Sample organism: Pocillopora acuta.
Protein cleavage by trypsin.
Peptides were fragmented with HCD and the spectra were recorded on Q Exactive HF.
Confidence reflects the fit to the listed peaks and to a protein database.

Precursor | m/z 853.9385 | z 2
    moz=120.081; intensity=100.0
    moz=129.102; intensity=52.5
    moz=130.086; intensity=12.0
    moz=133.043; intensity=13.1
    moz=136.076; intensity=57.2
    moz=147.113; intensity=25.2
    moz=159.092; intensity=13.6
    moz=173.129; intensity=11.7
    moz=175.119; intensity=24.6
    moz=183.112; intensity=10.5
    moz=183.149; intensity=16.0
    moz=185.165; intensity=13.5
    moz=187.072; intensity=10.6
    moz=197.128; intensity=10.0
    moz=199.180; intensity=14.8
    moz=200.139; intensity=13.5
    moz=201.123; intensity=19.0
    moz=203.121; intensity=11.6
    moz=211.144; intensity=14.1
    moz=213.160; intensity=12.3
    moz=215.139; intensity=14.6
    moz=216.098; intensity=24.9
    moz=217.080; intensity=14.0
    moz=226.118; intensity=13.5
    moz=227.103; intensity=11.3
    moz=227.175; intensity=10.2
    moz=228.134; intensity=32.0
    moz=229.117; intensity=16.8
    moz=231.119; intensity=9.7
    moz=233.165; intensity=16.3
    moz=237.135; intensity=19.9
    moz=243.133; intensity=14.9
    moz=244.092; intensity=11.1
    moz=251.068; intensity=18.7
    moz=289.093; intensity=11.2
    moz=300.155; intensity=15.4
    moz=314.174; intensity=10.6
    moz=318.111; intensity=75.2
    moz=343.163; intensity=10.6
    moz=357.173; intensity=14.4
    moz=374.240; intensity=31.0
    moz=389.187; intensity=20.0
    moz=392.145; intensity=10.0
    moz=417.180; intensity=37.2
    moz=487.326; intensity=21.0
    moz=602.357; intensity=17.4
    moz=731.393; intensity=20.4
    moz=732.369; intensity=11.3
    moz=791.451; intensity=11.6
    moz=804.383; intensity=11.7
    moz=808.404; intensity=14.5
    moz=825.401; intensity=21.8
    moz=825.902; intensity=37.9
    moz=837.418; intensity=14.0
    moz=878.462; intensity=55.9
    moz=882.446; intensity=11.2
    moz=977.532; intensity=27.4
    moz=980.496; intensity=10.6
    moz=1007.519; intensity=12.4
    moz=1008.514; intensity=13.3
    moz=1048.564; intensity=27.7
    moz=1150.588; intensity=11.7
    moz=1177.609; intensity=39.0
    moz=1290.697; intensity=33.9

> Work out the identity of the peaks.
ion	m/z
immonium F	120.081
y1-H2O	129.102
y1-NH3	130.086
y1	147.113
b2	187.072
int(EAV)	300.155
b3	318.111
int(DIN)	343.163
y3	374.240
a4	389.187
int(FED)	392.145
b4	417.180
y4	487.326
y6	731.393
y7	878.462
y8	977.532
y9	1048.564
y10	1177.609
y11	1290.697

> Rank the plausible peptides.
ADMVIEAVFEDINIK
ID confidence: 0.99

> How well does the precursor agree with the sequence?
Calculated m/z: 853.9371; error: +1.6 ppm.

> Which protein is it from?
Trifunctional enzyme subunit alpha, mitochondrial (pdam_00012738, A0A3M6TTN7, Pocillopora damicornis), residues 432 to 446 (shared; other genes: 1).

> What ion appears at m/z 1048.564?
The peak at m/z 1048.564 is y9: the last 9 residues (AVFEDINIK), charge 1+.

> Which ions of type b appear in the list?
b2, b3 and b4.